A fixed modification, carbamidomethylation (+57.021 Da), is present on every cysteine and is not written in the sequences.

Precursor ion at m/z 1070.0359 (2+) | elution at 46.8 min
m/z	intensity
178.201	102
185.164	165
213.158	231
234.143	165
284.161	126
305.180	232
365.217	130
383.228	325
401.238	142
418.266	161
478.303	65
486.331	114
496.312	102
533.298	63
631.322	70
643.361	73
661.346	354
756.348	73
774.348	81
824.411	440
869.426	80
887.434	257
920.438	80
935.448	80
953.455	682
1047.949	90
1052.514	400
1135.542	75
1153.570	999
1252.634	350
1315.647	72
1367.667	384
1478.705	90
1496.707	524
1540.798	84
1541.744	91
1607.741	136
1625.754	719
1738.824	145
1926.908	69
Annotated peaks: 234.14 = y2 | 305.18 = y3 | 418.27 = y4 | 533.30 = y5 | 661.35 = y7 | 824.41 = y8 | 953.46 = y9 | 1052.51 = y10 | 1153.57 = y11 | 1252.63 = y12 | 1367.67 = y13 | 1496.71 = y14 | 1625.75 = y15 | 1738.82 = y16 | 920.44 = y17(2+) | 1926.91 = y18 | 213.16 = b2 | 401.24 = b4 | 643.36 = b6 | 887.43 = b8 | 1315.65 = b12 | 1478.71 = b13 | 935.45 = y9-H2O | 1135.54 = y11-H2O | 1607.74 = y15-H2O | 383.23 = b4-H2O | 496.31 = b5-H2O | 869.43 = b8-H2O | 185.16 = a2
Proposed peptides:
- LVSTIEEDVTVEYGADIASK: confident
Formula: C93H151N21O36 | Theoretical neutral mass: 2138.0631 Da | Error: -2.7 ppm | Explained intensity: 88% | Precursor neutral mass: 2138.057 Da | Residues the ladder does not order: L1-V2, G14-A15, S19-K20

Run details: Precursor fragmentation: HCD. Sample: chemically synthesised peptides.